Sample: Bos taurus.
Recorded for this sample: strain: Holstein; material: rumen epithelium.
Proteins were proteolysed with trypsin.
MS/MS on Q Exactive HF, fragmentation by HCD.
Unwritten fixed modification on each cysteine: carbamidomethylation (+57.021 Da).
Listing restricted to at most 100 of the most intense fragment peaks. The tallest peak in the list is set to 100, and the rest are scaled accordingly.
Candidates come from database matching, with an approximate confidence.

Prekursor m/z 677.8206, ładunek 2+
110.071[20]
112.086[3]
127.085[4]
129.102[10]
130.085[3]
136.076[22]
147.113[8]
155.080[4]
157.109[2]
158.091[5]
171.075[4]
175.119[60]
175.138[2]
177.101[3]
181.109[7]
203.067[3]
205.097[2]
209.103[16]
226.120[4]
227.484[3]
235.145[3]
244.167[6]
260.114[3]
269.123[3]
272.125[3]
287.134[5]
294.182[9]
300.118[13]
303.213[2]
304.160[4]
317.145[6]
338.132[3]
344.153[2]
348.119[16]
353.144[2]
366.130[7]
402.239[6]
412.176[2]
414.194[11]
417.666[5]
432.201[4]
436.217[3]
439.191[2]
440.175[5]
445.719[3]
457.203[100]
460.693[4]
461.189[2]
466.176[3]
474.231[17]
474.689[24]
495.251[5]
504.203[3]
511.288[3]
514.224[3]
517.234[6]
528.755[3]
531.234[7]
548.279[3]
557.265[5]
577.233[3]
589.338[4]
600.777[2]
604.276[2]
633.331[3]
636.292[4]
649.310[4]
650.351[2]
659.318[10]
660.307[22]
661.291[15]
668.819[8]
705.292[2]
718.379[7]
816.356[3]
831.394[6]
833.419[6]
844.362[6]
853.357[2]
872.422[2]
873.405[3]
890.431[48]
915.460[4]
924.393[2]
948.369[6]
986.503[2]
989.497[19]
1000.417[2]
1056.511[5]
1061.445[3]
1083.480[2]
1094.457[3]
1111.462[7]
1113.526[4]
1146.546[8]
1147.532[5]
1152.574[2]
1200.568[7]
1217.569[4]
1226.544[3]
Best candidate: HACAHQENIFK
Confidence: 0.99
Elemental formula: C58H87N19O17S
Calculated mass: 1353.6248 Da
Error: +1.4 ppm
Backbone bonds with an ion: 10 of 10
Source protein: Agrin (AGRN, A0A3Q1LTY7)
Peak assignments: 110.071 -> Imm-H, 129.102 -> y1-H2O, 130.085 -> y1-NH3, 147.113 -> y1, 181.109 -> a2, 209.103 -> b2, 294.182 -> y2, 353.144 -> b6(2+), 412.176 -> a4, 417.666 -> b7(2+), 440.175 -> b4, 466.176 -> b8-NH3(2+), 474.689 -> b8(2+), 531.234 -> b9(2+), 577.233 -> b5, 600.777 -> y10-NH3(2+), 633.331 -> y5-NH3, 650.351 -> y5, 668.819 -> prec-H2O(2+), 705.292 -> b6, 915.460 -> y7, 948.369 -> b8, 986.503 -> y8, 1061.445 -> b9, 1146.546 -> y9, 1200.568 -> y10-NH3, 1217.569 -> y10